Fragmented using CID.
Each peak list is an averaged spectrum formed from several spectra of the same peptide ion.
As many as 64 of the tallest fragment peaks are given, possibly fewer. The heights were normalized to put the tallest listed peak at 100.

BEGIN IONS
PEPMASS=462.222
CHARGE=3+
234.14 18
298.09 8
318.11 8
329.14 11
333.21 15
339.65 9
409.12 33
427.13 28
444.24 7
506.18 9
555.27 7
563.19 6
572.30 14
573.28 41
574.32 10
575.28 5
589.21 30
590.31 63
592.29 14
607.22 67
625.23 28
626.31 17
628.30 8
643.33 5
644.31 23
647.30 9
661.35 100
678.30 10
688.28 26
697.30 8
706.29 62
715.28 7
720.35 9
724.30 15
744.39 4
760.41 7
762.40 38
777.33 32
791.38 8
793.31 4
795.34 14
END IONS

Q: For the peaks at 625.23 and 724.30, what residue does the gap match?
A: A gap of 99.07 fits valine (V), residue mass 99.07.

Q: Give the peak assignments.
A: 234.14 y2 | 333.21 y3 | 590.31 y5 | 661.35 y6 | 760.41 y7 | 628.30 y11++ | 427.13 b3 | 625.23 b5 | 724.30 b6 | 795.34 b7 | 444.24 y4-H2O | 572.30 y5-H2O | 573.28 y5-NH3 | 643.33 y6-H2O | 644.31 y6-NH3 | 409.12 b3-H2O | 506.18 b4-H2O | 607.22 b5-H2O | 706.29 b6-H2O | 777.33 b7-H2O | 298.09 C(cam)H internal | 329.14 AQE internal | 626.31 PTVAQE internal

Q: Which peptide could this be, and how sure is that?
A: EC(cam)HPTVAQEVSK
ID confidence: confident, 99%

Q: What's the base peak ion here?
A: The peak at m/z 661.35 belongs to y6, i.e. the last 6 residues (AQEVSK), charge 1+.